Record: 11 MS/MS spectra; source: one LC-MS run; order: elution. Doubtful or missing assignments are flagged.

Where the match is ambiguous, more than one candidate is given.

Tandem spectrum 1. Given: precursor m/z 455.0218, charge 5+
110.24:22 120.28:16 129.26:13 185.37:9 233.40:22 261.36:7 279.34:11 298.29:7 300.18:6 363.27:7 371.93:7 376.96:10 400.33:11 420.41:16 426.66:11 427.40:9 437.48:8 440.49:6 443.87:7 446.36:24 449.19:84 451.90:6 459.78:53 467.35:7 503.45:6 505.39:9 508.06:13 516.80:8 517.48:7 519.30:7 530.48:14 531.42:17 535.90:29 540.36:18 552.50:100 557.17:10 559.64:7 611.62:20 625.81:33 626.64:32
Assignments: y10++ at 449.19, y14+++ at 459.78, Imm-H at 110.24, y4 at 420.41, y16+++ at 530.48, y13+++ at 426.66, y5++ at 279.34, y9++ at 400.33, y5 at 557.17, y11++ at 505.39, y3 at 363.27, y8++ at 371.93, b5++ at 298.29
Best candidate: LENHTSPDVHMLPGGGAHGSTR via the M+1 peak
Est. probability: 98%
Explained intensity: 37%; Precursor neutral mass: 2270.073 Da (M+1 peak); Residues whose order the peaks leave open: L1-T5, P7-D8, H10-M11, G15-A17, S20-R22

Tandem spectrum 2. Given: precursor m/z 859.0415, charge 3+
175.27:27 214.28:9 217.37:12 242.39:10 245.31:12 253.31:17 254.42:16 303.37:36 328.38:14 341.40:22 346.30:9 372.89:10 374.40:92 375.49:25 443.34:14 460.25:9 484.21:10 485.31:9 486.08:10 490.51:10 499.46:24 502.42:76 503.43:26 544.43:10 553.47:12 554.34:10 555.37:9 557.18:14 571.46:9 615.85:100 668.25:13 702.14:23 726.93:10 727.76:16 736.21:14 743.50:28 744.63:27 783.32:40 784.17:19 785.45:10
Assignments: y3 at 374.40, y4 at 502.42, b7 at 783.32, y2 at 303.37, y6 at 743.50, y1 at 175.27, y4 isotope at 503.43, y3 isotope at 375.49, b9++ at 499.46, b3 at 341.40, b7 isotope at 784.17, b10++ at 557.18, b13++ at 736.21, b5 at 553.47, b13-H2O++ at 726.93
Best candidate: RPSPDDDLTDEDNDDMQLQAQR via the M+1 peak
Est. probability: 85%
Explained intensity: 54%; Precursor neutral mass: 2574.103 Da (M+1 peak); Residues whose order the peaks leave open: R1-S3, P4-D5, L8-T9, E11-N13, D14-M16, Q17-L18

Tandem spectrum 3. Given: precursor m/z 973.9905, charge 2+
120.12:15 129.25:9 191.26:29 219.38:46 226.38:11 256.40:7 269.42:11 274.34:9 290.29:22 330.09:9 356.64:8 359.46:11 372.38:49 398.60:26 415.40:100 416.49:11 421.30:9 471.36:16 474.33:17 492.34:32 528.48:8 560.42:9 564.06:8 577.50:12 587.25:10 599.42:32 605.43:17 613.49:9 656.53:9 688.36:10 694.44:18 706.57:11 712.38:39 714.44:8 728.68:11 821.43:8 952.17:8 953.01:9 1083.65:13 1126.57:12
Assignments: y3 at 415.40, b2 at 219.38, b5 at 492.34, a2 at 191.26, b3 at 290.29, b6 at 605.43, b5-H2O at 474.33, Imm-F at 120.12, a6 at 577.50, y12++ at 728.68, y3 isotope at 416.49, b7 at 706.57, b7-H2O at 688.36, y1-H2O at 129.25, y5 at 656.53, b8 at 821.43, y4 at 528.48, y9++ at 564.06
Best candidate: AFASDITDPEEDKIPK[Carbamyl]K
Est. probability: 75%
Lower-ranked matches: AFASDITDPEEDK[Carbamyl]IPKK, 10%
Precursor neutral mass: 1945.966 Da

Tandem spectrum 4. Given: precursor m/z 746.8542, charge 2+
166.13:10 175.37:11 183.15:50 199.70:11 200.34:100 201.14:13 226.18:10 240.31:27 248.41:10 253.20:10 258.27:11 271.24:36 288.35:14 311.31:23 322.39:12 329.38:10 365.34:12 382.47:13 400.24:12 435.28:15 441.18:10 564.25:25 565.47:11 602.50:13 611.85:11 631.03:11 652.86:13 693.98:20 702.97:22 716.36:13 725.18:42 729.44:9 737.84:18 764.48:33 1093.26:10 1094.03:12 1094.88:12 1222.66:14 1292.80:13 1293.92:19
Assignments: b2 at 200.34, b2-NH3 at 183.15, b3 at 271.24, y6 at 764.48, y4 at 564.25, y11 at 1293.92, precursor-H2O++ at 737.84, y3 at 435.28, y10 at 1222.66, b4 at 400.24, y2 at 322.39, y10++ at 611.85, y1 at 175.37, b3-H2O at 253.20, b7 at 729.44
Best candidate: AQAQ[Deamidated]AEEAEELFR
Est. probability: 98%
Explained intensity: 51%; Precursor neutral mass: 1491.694 Da; Residues whose order the peaks leave open: A1-Q2, A5-E7, A8-E9

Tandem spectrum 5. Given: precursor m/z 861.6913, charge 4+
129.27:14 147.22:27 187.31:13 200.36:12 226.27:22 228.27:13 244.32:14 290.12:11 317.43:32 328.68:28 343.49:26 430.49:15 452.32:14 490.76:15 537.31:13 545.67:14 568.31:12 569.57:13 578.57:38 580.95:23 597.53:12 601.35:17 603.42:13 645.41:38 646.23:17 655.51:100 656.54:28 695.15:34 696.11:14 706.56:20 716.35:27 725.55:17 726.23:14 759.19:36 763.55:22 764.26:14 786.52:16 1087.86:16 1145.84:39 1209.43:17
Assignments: y6 at 655.51, b5 at 578.57, b11++ at 645.41, b13++ at 759.19, b12++ at 695.15, y3 at 317.43, y6 isotope at 656.54, y6++ at 328.68, y1 at 147.22, b10++ at 580.95, y14++ at 763.55, b22++ at 1209.43, b20+++ at 725.55, b20++ at 1087.86, y4 at 430.49, b9++ at 545.67, b8++ at 452.32, a1 or y1-H2O at 129.27, b5++ at 290.12
Best candidate: RKPPVPLDWAEVQSQGEANADQQNEPQLGLK via the M+1 peak
Est. probability: 70%
Lower-ranked matches: RKPPVPLDWAEVQSQGEAN[Deamidated]ADQQNEPQLGLK, 5%
Precursor neutral mass: 3442.736 Da (M+1 peak)

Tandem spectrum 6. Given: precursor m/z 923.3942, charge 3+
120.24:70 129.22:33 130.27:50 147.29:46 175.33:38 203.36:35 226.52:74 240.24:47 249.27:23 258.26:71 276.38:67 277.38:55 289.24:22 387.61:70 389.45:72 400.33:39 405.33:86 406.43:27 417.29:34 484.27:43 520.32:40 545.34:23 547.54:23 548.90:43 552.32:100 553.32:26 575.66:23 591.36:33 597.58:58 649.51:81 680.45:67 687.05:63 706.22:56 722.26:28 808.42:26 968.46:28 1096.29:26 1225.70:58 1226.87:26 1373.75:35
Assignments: y4 at 552.32, y3 at 405.33, Imm-F at 120.24, y2 at 276.38, y5 at 680.45, y10++ at 687.05, y9 at 1225.70, y1 at 147.29, y8++ at 548.90, a2 at 175.33, b2 or y3++ at 203.36, y1-H2O at 129.22, b5 at 591.36, y7 at 968.46, y3 isotope at 406.43, y9 isotope at 1226.87, y6 at 808.42, y4 isotope at 553.32
Best candidate: TTPQYMEGMEQVFEQC[Carbamidomethyl]QQFEEK via the M+1 peak
Est. probability: 80%
Lower-ranked matches: TTPQYMEGMEQ[Deamidated]VFEQC[Carbamidomethyl]QQFEEK, 5%
Precursor neutral mass: 2767.161 Da (M+1 peak)

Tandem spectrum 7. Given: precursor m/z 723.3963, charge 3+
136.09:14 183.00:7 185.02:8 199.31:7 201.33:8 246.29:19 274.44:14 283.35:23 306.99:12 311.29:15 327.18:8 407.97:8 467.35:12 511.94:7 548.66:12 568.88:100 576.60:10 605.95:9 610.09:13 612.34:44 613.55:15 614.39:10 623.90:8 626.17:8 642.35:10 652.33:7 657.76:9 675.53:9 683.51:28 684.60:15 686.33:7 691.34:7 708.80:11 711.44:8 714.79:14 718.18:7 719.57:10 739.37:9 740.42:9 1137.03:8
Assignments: y5 or b5 at 612.34, y6 at 683.51, a2 at 246.29, y6 isotope at 684.60, Imm-Y at 136.09, y13++ at 714.79, y5++ or b5++ at 306.99, y11++ at 576.60, y12++ at 657.76
Best candidate: C[Carbamidomethyl]LPQIQLYGPTNVAPIINR via the M+1 peak
Est. probability: 55%
Precursor neutral mass: 2167.167 Da (M+1 peak)

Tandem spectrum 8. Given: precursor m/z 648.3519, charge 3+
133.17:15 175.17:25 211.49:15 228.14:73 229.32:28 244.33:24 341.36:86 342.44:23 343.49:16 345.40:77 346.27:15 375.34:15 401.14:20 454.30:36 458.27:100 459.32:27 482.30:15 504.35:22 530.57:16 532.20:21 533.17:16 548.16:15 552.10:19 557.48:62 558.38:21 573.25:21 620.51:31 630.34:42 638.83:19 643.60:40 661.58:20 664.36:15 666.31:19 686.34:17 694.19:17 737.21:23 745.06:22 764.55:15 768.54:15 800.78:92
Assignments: y4 at 458.27, y7 at 800.78, b3 at 341.36, y3 at 345.40, b2 at 228.14, y5 at 557.48, b4 at 454.30, y4 isotope at 459.32, y1 at 175.17, y13++ at 745.06, y5 isotope at 558.38, y6 at 686.34, y9++ at 530.57, b7 at 768.54
Best candidate: LNIISNLDC[Carbamidomethyl]VNEVIGIR via the M+1 peak
Est. probability: 85%
Explained intensity: 55%; Precursor neutral mass: 1942.034 Da (M+1 peak); Residues whose order the peaks leave open: L1-N2, S5-L7, C9-V10, G15-I16

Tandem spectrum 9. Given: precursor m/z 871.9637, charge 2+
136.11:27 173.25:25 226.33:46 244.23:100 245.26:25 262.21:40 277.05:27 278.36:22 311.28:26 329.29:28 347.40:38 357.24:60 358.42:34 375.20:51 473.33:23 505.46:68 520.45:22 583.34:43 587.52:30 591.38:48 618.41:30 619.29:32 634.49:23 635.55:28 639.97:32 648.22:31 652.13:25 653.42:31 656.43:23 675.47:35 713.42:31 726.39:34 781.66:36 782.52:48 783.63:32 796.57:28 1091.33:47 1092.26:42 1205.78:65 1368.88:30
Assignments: y4 at 505.46, b4-H2O at 357.24, b4 at 375.20, b3 at 262.21, y6 at 781.66, y5 at 618.41, b12 at 1368.88, b6-NH3 at 635.55, Imm-Y at 136.11, b6 at 652.13, b6-H2O at 634.49, b5-H2O at 520.45
Best candidate: SSSIYNPVIYIMLNK via the M+1 peak
Est. probability: 25%
Lower-ranked matches: SSSIYN[Deamidated]PVIYIMLNK, 20%
Precursor neutral mass: 1741.913 Da (M+1 peak)

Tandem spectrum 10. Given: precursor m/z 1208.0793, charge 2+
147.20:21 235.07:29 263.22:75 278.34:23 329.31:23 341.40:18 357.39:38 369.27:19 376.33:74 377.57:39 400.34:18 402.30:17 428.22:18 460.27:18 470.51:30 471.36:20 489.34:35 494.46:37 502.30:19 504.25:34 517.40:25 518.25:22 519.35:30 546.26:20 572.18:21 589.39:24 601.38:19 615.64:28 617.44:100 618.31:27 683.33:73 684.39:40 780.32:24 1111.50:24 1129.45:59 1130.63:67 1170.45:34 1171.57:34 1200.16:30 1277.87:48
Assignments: b6 at 617.44, b2 at 263.22, b3 at 376.33, y10 at 1129.45, b4 at 489.34, y4 at 519.35, a2 at 235.07, b6 isotope at 618.31, y10-H2O at 1111.50, b7 at 780.32, a6 at 589.39, y2 at 278.34, y1 at 147.20, b5 at 546.26, y4-NH3 at 502.30
Best candidate: DFLLGAYQTEFPEGPTEQLMK via the M+1 peak
Est. probability: 50%
Lower-ranked matches: DFLLGAYQ[Deamidated]TEFPEGPTEQLMK, 25%
Precursor neutral mass: 2414.144 Da (M+1 peak)

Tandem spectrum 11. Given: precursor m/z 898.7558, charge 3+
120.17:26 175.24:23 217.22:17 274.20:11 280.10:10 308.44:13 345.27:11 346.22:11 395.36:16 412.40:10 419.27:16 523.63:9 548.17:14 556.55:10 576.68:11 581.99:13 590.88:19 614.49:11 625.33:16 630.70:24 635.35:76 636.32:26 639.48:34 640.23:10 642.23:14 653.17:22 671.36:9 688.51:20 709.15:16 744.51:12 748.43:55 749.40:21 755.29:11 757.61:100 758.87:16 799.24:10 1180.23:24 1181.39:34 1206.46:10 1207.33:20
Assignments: y13++ at 757.61, y5 at 635.35, y6 at 748.43, b10++ at 639.48, Imm-F at 120.17, y5 isotope at 636.32, y1 at 175.24, y6 isotope at 749.40, b9++ at 590.88, y3 at 419.27, y12++ at 709.15, y4 at 548.17, b5 at 642.23, b12++ at 744.51, b6 at 755.29
Best candidate: NTC[Carbamidomethyl]EHIYDFPPLSEELISEMIR via the M+1 peak
Est. probability: 70%
Lower-ranked matches: N[Deamidated]TC[Carbamidomethyl]EHIYDFPPLSEELISEMIR, 5%
Precursor neutral mass: 2693.246 Da (M+1 peak)

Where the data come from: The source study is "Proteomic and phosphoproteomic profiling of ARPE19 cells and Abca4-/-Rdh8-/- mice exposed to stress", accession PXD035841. Organisms in this study: Homo sapiens and Mus musculus. Enzymatic digestion was performed using trypsin. Spectra were recorded on Orbitrap Fusion Lumos using HCD fragmentation. Fragment masses are of low resolution, good to about 0.5 m/z.